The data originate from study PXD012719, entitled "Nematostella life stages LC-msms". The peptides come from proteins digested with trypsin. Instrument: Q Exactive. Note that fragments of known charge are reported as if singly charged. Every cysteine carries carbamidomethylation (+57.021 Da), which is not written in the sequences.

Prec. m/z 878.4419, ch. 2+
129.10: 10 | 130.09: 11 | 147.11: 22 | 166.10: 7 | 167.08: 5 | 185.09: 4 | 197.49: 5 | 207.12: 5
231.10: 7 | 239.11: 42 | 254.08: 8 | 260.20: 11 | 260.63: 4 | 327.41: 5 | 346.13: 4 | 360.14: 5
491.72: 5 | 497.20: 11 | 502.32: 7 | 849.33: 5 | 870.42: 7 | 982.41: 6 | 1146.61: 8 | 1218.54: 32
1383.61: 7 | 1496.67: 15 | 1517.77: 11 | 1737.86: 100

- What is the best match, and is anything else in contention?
  HTEEIQNEATTELLK, 99%

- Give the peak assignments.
  239.11 [b2], 147.11 [y1], 1496.67 [b13], 497.20 [b4], 260.20 [y2], 1517.77 [y13], 130.09 [y1-NH3], 129.10 [y1-H2O], 1146.61 [y10], 502.32 [y4], 1383.61 [b12], 360.14 [internal TEE]

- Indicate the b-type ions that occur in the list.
  b2, b4, b12 and b13.